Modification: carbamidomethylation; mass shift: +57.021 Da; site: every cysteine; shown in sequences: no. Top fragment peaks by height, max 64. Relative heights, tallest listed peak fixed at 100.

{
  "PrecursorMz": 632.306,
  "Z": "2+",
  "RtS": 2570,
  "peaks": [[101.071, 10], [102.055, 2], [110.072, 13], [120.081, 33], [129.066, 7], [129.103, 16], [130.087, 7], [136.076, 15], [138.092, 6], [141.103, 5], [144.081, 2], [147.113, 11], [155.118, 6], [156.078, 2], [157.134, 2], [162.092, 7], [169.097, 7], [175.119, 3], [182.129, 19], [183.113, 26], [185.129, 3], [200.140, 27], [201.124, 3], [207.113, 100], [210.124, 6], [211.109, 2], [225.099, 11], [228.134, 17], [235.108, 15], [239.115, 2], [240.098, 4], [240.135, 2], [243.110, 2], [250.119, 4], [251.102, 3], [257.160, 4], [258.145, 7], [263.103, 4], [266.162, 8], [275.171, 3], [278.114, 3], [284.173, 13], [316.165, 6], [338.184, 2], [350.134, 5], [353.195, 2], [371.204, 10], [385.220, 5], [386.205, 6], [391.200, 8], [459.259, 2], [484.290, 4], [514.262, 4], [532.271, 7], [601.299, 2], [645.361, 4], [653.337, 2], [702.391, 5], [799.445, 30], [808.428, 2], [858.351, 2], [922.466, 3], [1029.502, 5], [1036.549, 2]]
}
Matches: {"SFDDPAFLSHK": "near certain, 99%"}
Molecular formula: C58H82N14O18; Monoisotopic mass: 1262.5932 Da; Explained intensity: 61%; Bonds covered: 8 of 10; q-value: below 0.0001
Explained peaks:
Imm-H 110.072
Imm-F 120.081
y(1)-H2O 129.103
y(1)-NH3 130.087
int PA-CO 141.103
y(1) 147.113
int PA 169.097
int LS-H2O 183.113
int LS 201.124
a(2) 207.113
int SH 225.099
b(2) 235.108
int FD 263.103
y(2)-H2O 266.162
y(2) 284.173
int PAF 316.165
int LSH 338.184
b(3) 350.134
y(3)-H2O 353.195
y(3) 371.204
y(4) 484.290
int PAFLSH 653.337
y(6) 702.391
y(7) 799.445
y(9) 1029.502

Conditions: Sample conditions: material: cell pellet. Cleavage enzyme: trypsin. Acquisition was done on Q Exactive.